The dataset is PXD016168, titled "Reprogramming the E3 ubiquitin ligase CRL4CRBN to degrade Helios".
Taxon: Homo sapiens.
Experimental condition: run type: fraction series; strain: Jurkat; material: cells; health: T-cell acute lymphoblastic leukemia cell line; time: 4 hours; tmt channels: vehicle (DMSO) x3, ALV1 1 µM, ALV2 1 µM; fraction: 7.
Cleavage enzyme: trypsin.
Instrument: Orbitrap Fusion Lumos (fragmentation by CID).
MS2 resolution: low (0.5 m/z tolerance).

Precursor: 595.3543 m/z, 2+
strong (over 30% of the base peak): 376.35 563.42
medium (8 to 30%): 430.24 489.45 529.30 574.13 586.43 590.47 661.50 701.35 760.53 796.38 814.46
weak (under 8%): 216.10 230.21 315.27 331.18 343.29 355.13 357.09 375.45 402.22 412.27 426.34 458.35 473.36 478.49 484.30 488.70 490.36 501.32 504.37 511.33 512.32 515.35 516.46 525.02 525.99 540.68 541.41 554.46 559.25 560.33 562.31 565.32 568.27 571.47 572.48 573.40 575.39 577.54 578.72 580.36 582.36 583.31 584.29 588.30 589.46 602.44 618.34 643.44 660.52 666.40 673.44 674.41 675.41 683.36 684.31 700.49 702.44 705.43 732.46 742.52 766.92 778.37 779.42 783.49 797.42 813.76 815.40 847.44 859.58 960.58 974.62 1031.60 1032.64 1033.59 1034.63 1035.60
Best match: NTDVVATLK(+229.16) [99%]
Modified residues: a TMT 6/10/11-plex tag on K9
Monoisotopic mass: 1188.6917 Da
Protein match: Hepatoma-derived growth factor-related protein 2 (HDGFL2, Q7Z4V5)
Protein positions: 516-524
Protein's organism: Homo sapiens
Measured neutral mass: 1188.694 Da
Fragment matches: y1 376.35 | y2 489.45 | y3 590.47 | y4 661.50 | y5 760.53 | y6 859.58 | y7 974.62 | b2 216.10 | b3 331.18 | b4 430.24 | b5 529.30 | b7 701.35 | b8 814.46 | b5-H2O 511.33 | b6-H2O 582.36 | b6-NH3 583.31 | b7-H2O 683.36 | b7-NH3 684.31 | b8-H2O 796.38 | a4 402.22 | a5 501.32 | parent-H2O++ 586.43 | y2 isotope 490.36 | b6-NH3 isotope 584.29 | b7 isotope 702.44 | b8 isotope 815.40